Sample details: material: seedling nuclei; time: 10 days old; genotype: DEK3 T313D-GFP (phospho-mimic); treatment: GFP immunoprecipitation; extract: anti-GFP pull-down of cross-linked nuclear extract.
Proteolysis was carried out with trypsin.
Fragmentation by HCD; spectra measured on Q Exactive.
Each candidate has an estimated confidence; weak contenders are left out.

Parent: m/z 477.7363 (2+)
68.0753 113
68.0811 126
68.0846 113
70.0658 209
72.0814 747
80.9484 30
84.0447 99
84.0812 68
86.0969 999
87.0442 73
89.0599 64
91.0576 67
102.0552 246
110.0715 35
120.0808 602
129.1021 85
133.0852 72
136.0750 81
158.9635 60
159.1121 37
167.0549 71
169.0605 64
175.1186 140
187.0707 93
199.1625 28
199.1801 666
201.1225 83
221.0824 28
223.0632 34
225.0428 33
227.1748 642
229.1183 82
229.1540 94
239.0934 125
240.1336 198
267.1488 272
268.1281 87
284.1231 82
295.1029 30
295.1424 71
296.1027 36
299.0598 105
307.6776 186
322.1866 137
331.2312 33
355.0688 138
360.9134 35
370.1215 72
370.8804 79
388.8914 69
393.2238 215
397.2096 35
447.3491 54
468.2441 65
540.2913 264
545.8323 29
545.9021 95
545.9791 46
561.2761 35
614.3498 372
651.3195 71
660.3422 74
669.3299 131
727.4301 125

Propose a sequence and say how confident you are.
EGVEFAFR - 99%

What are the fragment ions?
* 72.0814 = imm(V)
* 120.0808 = imm(F)
* 540.2913 = y4
* 102.0552 = a1
* 393.2238 = y3
* 175.1186 = y1
* 322.1866 = y2
* 669.3299 = y5
* 84.0447 = imm(E-H2O)
* 187.0707 = b2
* 268.1281 = b3-H2O
* 651.3195 = y5-H2O
* 169.0605 = b2-H2O

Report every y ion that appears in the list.
y1, y2, y3, y4 and y5.

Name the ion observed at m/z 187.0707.
m/z 187.0707 represents b2, namely the first 2 residues (EG), charge 1+.

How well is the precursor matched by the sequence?
Error -2.8 ppm vs. calculated m/z 477.7376.

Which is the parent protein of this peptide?
Sister-chromatid cohesion protein 3 (SCC3, O82265), residues 947 to 954.